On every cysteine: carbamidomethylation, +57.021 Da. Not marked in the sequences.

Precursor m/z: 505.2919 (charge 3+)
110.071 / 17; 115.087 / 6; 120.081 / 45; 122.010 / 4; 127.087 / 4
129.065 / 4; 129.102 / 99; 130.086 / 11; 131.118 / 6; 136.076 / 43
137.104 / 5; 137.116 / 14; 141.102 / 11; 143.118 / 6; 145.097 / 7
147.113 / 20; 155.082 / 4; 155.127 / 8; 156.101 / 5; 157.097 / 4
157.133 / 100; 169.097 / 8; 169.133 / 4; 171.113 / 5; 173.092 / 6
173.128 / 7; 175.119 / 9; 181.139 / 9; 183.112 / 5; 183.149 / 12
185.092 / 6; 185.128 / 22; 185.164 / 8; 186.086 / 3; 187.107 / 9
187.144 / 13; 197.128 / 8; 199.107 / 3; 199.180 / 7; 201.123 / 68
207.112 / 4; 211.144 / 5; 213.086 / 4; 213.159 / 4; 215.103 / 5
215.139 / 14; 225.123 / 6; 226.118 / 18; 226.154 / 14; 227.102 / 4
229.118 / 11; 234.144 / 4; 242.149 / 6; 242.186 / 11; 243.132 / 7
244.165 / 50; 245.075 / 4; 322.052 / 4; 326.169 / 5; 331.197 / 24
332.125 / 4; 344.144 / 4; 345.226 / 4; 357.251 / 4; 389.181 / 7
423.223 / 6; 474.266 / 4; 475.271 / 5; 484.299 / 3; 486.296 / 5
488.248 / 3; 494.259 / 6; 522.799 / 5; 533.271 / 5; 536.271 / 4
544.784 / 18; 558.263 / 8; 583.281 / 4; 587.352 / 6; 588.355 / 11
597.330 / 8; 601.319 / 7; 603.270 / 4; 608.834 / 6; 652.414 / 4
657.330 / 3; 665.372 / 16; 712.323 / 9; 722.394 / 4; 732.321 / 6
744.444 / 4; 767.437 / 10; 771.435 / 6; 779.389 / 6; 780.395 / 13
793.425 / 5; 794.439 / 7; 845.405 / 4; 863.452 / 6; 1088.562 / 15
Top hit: AIIKPQYVDQ[+0.9840]IPK (99%)
Mods: deamidation on Q10 | Chemical formula: C71H116N16O20 | Theoretical neutral mass: 1512.8552 Da | Precursor mass error: -0.9 ppm | Matched intensity: 43% | Cleavages seen: 9 of 12 | Observed mass: 1512.854 Da | Order not fixed by the main ion series: A1-I2, P5-Q6, Y7-V8
Peak annotations:
129.102 → y1-H2O+
130.086 → y1-NH3+
136.076 → imm(Y)
147.113 → y1+
157.133 → a2+
185.128 → b2+
226.154 → y2-H2O+
244.165 → y2+
344.144 → internal VDQ[+0.9840]
357.251 → y3+
389.181 → internal PQY
423.223 → y7-H2O++
486.296 → y4+
488.248 → internal PQYV
536.271 → y9-NH3++
544.784 → y9++
601.319 → y5+
608.834 → y10++
665.372 → y11++
732.321 → internal PQYVDQ[+0.9840]
863.452 → y7+
1088.562 → y9+

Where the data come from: The sample was sourced from Homo sapiens. Experimental condition: material: cell lysate; treatment: SPROX oxidation in chemical denaturant. Enzyme used for proteolysis: trypsin. Ions fragmented via HCD.